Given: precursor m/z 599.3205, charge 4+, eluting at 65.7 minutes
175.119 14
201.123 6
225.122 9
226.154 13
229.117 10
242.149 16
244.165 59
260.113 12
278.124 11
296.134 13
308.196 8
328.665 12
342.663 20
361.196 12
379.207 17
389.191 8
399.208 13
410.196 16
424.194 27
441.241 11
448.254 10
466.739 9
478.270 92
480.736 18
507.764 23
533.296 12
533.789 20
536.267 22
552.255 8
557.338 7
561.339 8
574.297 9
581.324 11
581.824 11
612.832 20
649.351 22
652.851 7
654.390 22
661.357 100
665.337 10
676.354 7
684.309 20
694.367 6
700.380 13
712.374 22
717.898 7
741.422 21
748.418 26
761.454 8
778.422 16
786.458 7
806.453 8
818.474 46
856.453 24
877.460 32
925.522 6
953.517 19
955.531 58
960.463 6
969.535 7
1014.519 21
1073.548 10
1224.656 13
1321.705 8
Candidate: ASHPGPHYLLPPIHEVIHSHR
Probability: 99%
PTMs: none
Explained intensity: 45%
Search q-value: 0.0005
Organism: Homo sapiens
Cleavage: one end was not made by the enzyme
Order not fixed by the main ion series: A1-H3, P4-H7, P12-I13, S19-H20
Ions assigned: y(11)²⁺ at 661.36, y(7) at 877.46, b(8)²⁺ at 424.19, y(6) at 748.42, y(8)²⁺ at 507.76, y(5) at 649.35, y(4) at 536.27, y(8) at 1014.52, b(7)²⁺ at 342.66, y(10)²⁺ at 612.83, b(9)²⁺ at 480.74, y(1) at 175.12, y(18)³⁺ at 700.38, y(10) at 1224.66, y(3) at 399.21, b(3) at 296.13, y(11)³⁺ at 441.24, b(3)-H2O at 278.12, int EV at 229.12, b(10) at 1073.55, int PGPHYL at 665.34, int PPIHE at 574.30, int HPGP at 389.19, int LPP at 308.20, y(11) at 1321.71, int PGPHY at 552.26, y(11)-NH3²⁺ at 652.85, y(12)²⁺ at 717.90, b(9) at 960.46, int EV-CO at 201.12

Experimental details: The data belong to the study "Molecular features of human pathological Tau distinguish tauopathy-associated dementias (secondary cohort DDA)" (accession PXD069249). Biological source: Homo sapiens. Experimental condition: material: brain tissue, Brodmann area 39; extract: sarkosyl-insoluble fraction; clinical group: progressive supranuclear palsy. The protease used was trypsin. The measurements used Q Exactive HF as the mass spectrometer and HCD for fragmentation.